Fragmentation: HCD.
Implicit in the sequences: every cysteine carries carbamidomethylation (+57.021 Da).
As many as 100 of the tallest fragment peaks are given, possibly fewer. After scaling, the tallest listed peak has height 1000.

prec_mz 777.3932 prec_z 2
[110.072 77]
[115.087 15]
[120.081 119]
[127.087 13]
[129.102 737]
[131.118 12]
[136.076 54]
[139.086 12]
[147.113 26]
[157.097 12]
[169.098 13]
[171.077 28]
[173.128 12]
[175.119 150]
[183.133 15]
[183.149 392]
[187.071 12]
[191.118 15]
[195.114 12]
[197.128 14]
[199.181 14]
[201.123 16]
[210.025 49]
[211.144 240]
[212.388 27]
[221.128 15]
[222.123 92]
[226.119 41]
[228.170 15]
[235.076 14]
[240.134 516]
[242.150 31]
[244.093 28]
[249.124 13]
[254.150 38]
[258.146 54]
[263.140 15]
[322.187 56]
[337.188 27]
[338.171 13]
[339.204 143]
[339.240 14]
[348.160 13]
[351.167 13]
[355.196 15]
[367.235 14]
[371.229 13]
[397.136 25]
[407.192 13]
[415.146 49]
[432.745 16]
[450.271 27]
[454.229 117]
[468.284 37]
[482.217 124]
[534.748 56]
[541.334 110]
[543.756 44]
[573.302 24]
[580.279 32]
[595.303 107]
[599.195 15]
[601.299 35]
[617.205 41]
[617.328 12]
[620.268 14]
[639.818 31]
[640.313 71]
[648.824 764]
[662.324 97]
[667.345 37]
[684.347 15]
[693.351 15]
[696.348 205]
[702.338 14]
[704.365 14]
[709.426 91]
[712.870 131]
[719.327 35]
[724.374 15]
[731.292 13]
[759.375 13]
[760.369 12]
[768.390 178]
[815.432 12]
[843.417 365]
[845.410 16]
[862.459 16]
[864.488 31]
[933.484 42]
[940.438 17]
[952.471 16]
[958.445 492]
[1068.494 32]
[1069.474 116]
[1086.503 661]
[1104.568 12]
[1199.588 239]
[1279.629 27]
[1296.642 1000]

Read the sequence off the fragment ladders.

Charge 2+ and m/z 777.3932 put the neutral mass of the precursor at 1552.772 Da.

y series | from C-terminus | start H2O + H+ (19.018):
y1 175.119: +156.101 = R
y2 322.187: +147.068 = F
y3 482.217: +160.030 = C(+57.02)
y4 595.303: +113.086 = L/I
y5 696.348: +101.045 = T
y6 843.417: +147.069 = F
y7 958.445: +115.028 = possibly D
y8 1086.503: +128.058 = Q
y9 1199.588: +113.085 = L/I
y10 1296.642: +97.054 = P
Remainder from the last y ion to MH+: 257.14 = a gap (could be E + K, or R + T, in either order)

b ladder as read from the N-terminus, with a proton (1.007) as the base:
b2 258.146: +257.139 = a gap (could be E + K, or R + T, in either order)
b3 355.196: +97.050 = P
b4 468.284: +113.088 = L/I

That gives [257.139 Da]PLQ[115.028 Da]FTLCFR; these steps do not settle the rest. L = Leu or Ile.

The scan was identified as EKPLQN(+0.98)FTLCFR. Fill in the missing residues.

Gap 257.139 -> EK (257.138)
Gap 115.028 -> N(+0.98) (115.027)
Peptide mass: 1552.771 Da (calculated).

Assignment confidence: firm
Peak assignments: imm(F) at 120.081 | y_1 at 175.119 | internal PL-CO at 183.149 | internal PL at 211.144 | internal FT-CO at 221.128 | b_2-H2O at 240.134 | internal LQ at 242.150 | internal QN(+0.98) at 244.093 | internal FT at 249.124 | b_2 at 258.146 | y_2 at 322.187 | b_3-H2O at 337.188 | b_3-NH3 at 338.171 | internal PLQ at 339.204 | internal KPL at 339.240 | b_3 at 355.196 | b_4-H2O at 450.271 | internal PLQN(+0.98) at 454.229 | b_4 at 468.284 | y_3 at 482.217 | y_8-H2O++ at 534.748 | y_8++ at 543.756 | y_4 at 595.303 | internal PLQN(+0.98)F at 601.299 | y_10-H2O++ at 639.818 | y_10-NH3++ at 640.313 | y_10++ at 648.824 | b_6-H2O at 693.351 | y_5 at 696.348 | y_11-NH3++ at 704.365 | y_11++ at 712.870 | precursor-H2O++ at 768.390 | y_6 at 843.417 | y_7-H2O at 940.438 | y_7 at 958.445 | y_8-H2O at 1068.494 | y_8-NH3 at 1069.474 | y_8 at 1086.503 | y_9 at 1199.588 | y_10 at 1296.642